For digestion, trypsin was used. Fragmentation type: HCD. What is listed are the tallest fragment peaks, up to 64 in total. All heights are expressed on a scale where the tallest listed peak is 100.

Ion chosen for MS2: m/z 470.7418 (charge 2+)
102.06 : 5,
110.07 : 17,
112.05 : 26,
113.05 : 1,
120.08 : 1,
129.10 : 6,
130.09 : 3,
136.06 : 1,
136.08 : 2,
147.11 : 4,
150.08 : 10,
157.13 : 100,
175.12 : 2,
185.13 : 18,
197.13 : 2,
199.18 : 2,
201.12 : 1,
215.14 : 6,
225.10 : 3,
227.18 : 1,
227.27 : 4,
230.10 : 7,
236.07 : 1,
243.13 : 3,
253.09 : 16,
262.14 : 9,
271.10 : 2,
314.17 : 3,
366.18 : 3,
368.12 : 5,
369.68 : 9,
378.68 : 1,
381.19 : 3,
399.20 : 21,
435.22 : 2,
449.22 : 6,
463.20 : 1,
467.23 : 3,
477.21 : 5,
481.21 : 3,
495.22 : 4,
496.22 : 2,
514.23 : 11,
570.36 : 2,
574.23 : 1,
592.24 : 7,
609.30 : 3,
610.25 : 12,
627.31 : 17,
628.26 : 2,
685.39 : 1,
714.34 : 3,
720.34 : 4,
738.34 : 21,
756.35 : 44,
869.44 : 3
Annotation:
- y1, 147.11
- y2, 262.14
- y3, 399.20
- y4, 514.23
- y5, 627.31
- y6, 756.35
- y6^2, 378.68
- y7, 869.44
- y7^2, 435.22
- b2, 185.13
- b3, 314.17
- y1-18, 129.10
- y1-17, 130.09
- y3-18, 381.19
- y4-18, 496.22
- y5-18, 609.30
- y6-18, 738.34
- y6-18^2, 369.68
- a2, 157.13
- int(IE-28), 215.14
- int(DH-28), 225.10
- int(IE), 243.13
- int(DH), 253.09
- int(LDH), 366.18
- int(DHD), 368.12
- int(LDHD), 481.21
- int(ELDH), 495.22
- immonium E, 102.06
- immonium H, 110.07
First choice: AIELDHDK (0.99)
Calculated monoisotopic mass: 939.4662 Da; Precursor error: +3.1 ppm; Bonds covered: 7 of 7; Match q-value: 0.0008; Observed mass: 939.469 Da; Cleavage: one end was not made by the enzyme